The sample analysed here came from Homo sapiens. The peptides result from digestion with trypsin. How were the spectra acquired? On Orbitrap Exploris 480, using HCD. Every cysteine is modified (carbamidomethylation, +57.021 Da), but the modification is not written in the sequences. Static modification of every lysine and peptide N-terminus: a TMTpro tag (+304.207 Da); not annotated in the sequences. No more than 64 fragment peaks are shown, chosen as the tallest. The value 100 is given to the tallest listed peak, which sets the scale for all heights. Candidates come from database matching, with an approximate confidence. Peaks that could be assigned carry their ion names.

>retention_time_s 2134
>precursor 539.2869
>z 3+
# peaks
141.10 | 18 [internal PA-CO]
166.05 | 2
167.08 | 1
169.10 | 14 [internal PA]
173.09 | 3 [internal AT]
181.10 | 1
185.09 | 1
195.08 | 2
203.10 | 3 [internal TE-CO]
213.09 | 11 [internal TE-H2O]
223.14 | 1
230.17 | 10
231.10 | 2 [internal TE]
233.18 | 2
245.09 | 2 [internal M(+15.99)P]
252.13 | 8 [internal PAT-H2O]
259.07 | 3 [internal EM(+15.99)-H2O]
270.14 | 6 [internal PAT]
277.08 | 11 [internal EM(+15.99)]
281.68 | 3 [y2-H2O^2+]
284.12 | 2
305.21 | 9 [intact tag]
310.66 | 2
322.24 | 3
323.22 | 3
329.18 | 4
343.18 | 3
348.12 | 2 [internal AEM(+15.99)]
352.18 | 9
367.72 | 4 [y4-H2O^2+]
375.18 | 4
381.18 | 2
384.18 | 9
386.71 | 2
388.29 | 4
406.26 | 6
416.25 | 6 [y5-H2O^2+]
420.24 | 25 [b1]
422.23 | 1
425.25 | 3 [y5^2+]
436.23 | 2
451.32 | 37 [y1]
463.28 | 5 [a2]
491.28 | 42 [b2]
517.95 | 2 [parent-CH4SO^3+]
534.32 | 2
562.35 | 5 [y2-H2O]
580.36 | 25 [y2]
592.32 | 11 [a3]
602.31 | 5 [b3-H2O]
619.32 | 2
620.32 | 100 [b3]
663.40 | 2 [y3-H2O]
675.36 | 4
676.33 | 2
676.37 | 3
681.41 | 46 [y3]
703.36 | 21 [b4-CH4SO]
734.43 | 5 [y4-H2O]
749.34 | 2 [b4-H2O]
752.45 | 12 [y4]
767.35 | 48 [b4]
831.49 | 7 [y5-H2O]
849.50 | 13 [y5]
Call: DAEM(+15.99)PATEK (0.99)
Calculated mass: 1614.8420 Da | Matched intensity: 85% | Bonds covered: 8 of 8 | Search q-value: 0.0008 | Taxon: Homo sapiens